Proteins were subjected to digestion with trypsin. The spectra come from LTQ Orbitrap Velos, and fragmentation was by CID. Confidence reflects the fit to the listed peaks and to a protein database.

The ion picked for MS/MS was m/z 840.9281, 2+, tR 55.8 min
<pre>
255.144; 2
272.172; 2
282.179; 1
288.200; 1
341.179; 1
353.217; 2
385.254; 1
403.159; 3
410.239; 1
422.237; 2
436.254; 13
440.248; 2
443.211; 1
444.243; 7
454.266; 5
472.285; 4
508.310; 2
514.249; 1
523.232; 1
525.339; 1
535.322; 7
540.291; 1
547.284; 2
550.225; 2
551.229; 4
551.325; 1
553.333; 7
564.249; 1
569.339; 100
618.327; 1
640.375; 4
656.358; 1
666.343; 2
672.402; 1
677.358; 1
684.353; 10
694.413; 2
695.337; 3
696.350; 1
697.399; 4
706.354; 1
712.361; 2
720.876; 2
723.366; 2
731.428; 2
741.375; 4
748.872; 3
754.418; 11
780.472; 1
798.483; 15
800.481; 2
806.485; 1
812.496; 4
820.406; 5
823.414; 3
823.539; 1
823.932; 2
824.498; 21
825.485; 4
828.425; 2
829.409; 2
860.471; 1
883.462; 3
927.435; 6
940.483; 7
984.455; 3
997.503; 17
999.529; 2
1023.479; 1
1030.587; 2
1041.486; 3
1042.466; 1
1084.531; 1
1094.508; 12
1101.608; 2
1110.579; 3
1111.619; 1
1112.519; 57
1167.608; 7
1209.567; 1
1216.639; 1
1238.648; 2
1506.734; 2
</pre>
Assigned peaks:
m/z 288.20: y_2 +LR
m/z 472.29: y_4 +PS
m/z 569.34: y_5 +P
m/z 640.38: y_6 +A
m/z 697.40: y_7 +G
m/z 754.42: y_8 +G
m/z 883.46: y_9 +E
m/z 940.48: y_10 +G
m/z 997.50: y_11 +G
m/z 1110.58: y_12 +L
m/z 1167.61: y_13 +G
m/z 1238.65: y_14 +A
m/z 748.87: y_16²⁺ +EE
m/z 443.21: b_4
m/z 514.25: b_5 +A
m/z 684.35: b_7 +GL
m/z 741.38: b_8 +G
m/z 927.44: b_10 +GE
m/z 984.46: b_11 +G
m/z 1041.49: b_12 +G
m/z 1112.52: b_13 +A
m/z 1209.57: b_14 +P
m/z 1506.73: b_17 +PSL
m/z 551.33: y_5-H2O
m/z 547.28: y_12-NH3²⁺
m/z 666.34: b_7-H2O
m/z 723.37: b_8-H2O
m/z 1023.48: b_12-H2O
m/z 1094.51: b_13-H2O
m/z 656.36: a_7
m/z 1084.53: a_13
Hits:
1. LAEEAGLGGEGGAPPSLR (0.99)
Modified residues: none; Theoretical neutral mass: 1679.8479 Da; Precursor mass error: -3.7 ppm; Share of listed intensity explained: 64%; Bonds covered: 14 of 17; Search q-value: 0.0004; Order not fixed by the main ion series: L1-A2, P15-S16